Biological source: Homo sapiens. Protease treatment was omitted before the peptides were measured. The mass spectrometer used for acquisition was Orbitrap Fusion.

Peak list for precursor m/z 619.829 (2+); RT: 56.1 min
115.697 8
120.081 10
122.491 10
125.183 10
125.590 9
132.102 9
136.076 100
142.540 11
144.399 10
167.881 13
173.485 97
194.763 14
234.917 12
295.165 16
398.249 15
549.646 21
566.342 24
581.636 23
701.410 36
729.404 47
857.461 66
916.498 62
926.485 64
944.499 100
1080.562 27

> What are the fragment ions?
m/z 132.102: y(1) +L
m/z 295.165: y(2) +Y
m/z 398.249: b(3) +RLQ
m/z 566.342: b(5) +PA
m/z 729.404: b(6) +Y
m/z 857.461: b(8) +AG
m/z 944.499: b(9) +S
m/z 926.485: b(9)-H2O
m/z 701.410: a(6)
m/z 916.498: a(9)
m/z 136.076: immonium Y

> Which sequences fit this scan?
  RLQPAYAGSYL - firm

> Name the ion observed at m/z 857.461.
The signal at m/z 857.461 is annotated b(8): the first 8 residues (RLQPAYAG), charge 1+.